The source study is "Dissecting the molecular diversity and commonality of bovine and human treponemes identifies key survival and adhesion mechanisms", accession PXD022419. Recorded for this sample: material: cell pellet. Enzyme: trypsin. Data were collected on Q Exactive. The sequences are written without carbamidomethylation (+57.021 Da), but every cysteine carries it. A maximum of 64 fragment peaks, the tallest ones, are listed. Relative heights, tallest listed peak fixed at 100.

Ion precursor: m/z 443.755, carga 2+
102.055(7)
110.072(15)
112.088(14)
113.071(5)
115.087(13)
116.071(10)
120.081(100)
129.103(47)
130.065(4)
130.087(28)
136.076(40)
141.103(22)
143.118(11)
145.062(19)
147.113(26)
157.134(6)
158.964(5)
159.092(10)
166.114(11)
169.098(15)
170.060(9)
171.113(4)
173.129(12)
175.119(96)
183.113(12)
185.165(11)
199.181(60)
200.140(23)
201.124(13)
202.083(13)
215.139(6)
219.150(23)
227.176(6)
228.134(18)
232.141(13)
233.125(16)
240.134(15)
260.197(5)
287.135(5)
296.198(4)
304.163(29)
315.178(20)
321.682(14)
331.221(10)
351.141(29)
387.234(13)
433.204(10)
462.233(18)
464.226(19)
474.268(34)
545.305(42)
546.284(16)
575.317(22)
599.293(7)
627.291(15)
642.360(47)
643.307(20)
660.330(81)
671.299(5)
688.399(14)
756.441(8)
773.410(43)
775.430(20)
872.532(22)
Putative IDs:
1) LLNLEER | high
Modified residues: none
Molecular formula: C38H67N11O13
Monoisotopic mass: 885.4920 Da
Explained intensity: 29%
Cleavages seen: 6 of 6
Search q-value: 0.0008
Precursor neutral mass: 885.495 Da
Assigned peaks: 102.055 [imm(E)] | 112.088 [imm(R-NH3)] | 175.119 [y1+] | 199.181 [a2+] | 227.176 [b2+] | 287.135 [y2-NH3+] | 304.163 [y2+] | 433.204 [y3+] | 546.284 [y4+] | 643.307 [y5-NH3+] | 660.330 [y5+] | 773.410 [y6+]